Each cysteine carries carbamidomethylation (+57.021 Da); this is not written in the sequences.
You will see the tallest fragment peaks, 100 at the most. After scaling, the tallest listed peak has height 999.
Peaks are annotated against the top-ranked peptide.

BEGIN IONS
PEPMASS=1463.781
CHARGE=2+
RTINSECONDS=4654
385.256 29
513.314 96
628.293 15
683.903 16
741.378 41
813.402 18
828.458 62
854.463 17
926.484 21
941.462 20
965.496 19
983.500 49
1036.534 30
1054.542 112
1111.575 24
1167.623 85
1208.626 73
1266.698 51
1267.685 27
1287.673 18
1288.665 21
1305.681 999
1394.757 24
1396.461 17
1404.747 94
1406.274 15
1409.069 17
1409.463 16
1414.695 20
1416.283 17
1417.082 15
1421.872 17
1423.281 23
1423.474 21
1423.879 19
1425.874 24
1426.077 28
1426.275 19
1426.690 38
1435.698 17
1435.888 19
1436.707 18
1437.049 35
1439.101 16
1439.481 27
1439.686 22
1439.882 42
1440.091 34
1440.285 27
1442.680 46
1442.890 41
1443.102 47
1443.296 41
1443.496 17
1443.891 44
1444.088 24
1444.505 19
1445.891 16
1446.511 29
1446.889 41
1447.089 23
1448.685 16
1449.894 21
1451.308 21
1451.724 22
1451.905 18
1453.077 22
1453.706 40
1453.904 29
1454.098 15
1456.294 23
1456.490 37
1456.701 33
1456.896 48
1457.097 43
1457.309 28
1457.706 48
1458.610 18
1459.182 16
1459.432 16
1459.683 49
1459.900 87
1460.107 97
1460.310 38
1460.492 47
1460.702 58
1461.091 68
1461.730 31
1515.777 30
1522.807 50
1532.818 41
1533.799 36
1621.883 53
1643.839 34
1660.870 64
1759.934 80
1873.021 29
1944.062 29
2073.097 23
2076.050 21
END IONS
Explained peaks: y12 at 1305.68 | b11 at 1054.54 | y4 at 513.31 | y13 at 1404.75 | b12 at 1167.62 | y16 at 1759.93 | y11 at 1208.63 | y15 at 1660.87 | y7 at 828.46 | b16 at 1621.88 | b13 at 1266.70 | b15 at 1522.81 | b10 at 983.50 | b8 at 741.38 | y14 at 1532.82 | y15-17 at 1643.84 | b11-18 at 1036.53 | y14-17 at 1515.78 | y3 at 385.26 | y17 at 1873.02 | y18 at 1944.06 | b14 at 1394.76 | y10 at 1111.58 | y19 at 2073.10 | y12-17 at 1288.67 | b10-18 at 965.50 | y12-18 at 1287.67 | b9 at 854.46 | b7 at 628.29
Match: AGIGVDDILEAIVQQVPPPADTVDQPLR
Assignment confidence: 0.99
Mods: none
Elemental formula: C129H212N34O43
Calculated monoisotopic mass: 2925.5448 Da
Matched intensity: 52%
Bond coverage: 15 of 27
Protein match: Elongation factor 4 (lepA, P74751)
Taxon: Synechocystis sp.
Neutral mass: 2925.547 Da

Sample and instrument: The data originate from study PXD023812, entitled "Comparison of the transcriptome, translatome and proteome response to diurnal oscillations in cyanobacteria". The sample was obtained from Synechocystis sp. PCC 6803 substr. GT-I. enzyme=trypsin. Instrument: Q Exactive HF, HCD.